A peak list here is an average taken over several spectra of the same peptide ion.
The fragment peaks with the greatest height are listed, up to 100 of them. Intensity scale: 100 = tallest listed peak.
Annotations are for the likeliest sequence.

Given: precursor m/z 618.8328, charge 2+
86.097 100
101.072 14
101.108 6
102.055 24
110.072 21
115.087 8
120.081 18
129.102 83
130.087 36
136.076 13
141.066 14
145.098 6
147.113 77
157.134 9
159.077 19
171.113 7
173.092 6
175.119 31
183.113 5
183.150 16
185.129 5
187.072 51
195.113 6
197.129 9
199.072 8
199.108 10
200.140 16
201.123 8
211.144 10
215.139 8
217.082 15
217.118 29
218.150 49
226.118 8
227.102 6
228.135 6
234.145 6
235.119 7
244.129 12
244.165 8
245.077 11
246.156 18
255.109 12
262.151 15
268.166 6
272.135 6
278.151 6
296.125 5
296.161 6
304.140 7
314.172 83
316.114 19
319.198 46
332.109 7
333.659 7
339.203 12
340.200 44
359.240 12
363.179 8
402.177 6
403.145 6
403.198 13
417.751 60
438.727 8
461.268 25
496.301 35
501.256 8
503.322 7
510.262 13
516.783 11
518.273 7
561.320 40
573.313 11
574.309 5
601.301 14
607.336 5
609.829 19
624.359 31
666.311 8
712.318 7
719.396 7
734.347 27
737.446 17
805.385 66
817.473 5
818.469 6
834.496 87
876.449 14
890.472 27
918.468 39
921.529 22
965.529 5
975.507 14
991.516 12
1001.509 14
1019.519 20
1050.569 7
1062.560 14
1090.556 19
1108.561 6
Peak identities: 147.113 [y1 +K], 218.150 [y2 +A], 319.198 [y3 +T], 503.322 [y5 +AI], 719.396 [y7 +SE], 818.469 [y8 +V], 965.529 [y9 +F], 561.320 [y10++ +R], 272.135 [b2 +DR], 518.273 [b4 +FV], 734.347 [b6 +SE], 805.385 [b7 +A], 403.198 [b7++], 918.468 [b8 +I], 1019.519 [b9 +T], 510.262 [b9++], 1090.556 [b10 +A], 129.102 [y1-H2O], 130.087 [y1-NH3], 200.140 [y2-H2O], 201.123 [y2-NH3], 255.109 [b2-NH3], 402.177 [b3-NH3], 1001.509 [b9-H2O], 890.472 [a8], 991.516 [a9], 1062.560 [a10], 609.829 [p-H2O++], 296.161 [internal EAI-H2O], 314.172 [internal EAI], 86.097 [imm L/I], 101.108 [imm K], 102.055 [imm E], 120.081 [imm F]
Likeliest peptide: DRFVSEAITAK [almost certain, 99%]
PTMs: none; Formula: C54H89N15O18; Share of listed intensity explained: 49%; Bonds covered: 9 of 10; Source protein: Ribose operon repressor (rbsR, P0ACQ0)

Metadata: The sample comes from Escherichia coli. Fragmentation: HCD.